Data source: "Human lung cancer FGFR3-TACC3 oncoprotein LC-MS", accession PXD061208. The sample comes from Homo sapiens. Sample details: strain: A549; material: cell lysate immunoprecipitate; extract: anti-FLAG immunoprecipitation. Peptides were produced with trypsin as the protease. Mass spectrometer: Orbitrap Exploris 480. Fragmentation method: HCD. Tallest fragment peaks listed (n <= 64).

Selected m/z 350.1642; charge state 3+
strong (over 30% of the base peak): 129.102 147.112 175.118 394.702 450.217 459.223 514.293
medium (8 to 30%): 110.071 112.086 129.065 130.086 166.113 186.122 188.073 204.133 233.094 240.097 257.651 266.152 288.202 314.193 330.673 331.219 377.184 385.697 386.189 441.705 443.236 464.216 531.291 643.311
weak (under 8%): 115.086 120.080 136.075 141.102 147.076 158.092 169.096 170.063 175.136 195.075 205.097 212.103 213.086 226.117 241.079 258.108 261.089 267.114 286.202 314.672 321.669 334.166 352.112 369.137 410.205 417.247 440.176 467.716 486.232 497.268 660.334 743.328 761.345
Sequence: MEQEAERR
Confidence in the match: 0.99
PTMs: none; Chemical formula: C40H69N15O16S; Monoisotopic mass: 1047.4767 Da; Bonds covered: 6 of 7; Protein match: RNA-binding protein 25 (RBM25, P49756); Organism: Homo sapiens; Observed mass: 1047.471 Da; Residues the ladder does not order: A5-E6
Explained peaks:
112.09 immonium R-NH3
158.09 y1-NH3
166.11 y2^2+
175.12 y1
233.09 a2
240.10 int EQ-H2O
258.11 int EQ
261.09 b2
266.15 y4^2+
314.19 y2-NH3
321.67 y5-H2O^2+
330.67 y5^2+
331.22 y2
385.70 y6-H2O^2+
386.19 y6-NH3^2+
394.70 y6^2+
443.24 y3-NH3
450.22 y7-H2O^2+
459.22 y7^2+
486.23 int EAER
531.29 y4
643.31 y5-NH3
660.33 y5